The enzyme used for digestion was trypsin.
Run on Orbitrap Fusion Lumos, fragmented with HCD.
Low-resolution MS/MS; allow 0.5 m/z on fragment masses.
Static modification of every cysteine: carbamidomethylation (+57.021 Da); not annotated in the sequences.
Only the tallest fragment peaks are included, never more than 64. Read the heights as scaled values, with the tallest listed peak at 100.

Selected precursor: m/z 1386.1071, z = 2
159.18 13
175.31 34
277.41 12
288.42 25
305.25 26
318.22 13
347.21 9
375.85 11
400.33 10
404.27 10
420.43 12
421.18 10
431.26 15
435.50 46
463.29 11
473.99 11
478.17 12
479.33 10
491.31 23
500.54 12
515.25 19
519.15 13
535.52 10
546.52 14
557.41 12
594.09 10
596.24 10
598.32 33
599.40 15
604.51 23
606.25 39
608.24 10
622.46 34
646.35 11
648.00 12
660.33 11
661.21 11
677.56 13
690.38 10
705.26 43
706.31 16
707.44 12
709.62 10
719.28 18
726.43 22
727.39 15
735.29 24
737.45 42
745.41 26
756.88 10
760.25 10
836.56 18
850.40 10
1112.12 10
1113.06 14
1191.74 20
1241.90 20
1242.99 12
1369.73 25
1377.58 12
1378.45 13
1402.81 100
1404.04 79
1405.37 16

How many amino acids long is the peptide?
Its length is 22 residues.

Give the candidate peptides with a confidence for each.
VDSGCWMLYEQPNFTGCQYFLR (99%)

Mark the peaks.
159.18 = W immonium, 175.31 = y1, 288.42 = y2, 435.50 = y3, 491.31 = a5, 519.15 = b5, 598.32 = y4, 599.40 = y4 M+1, 677.56 = a6, 705.26 = b6, 706.31 = b6 M+1, 709.62 = y5-NH3, 726.43 = y5, 836.56 = b7, 1191.74 = y9, 1241.90 = b10, 1242.99 = b10 M+1, 1369.73 = b11, 1377.58 = prec-H2O^2+, 1402.81 = y11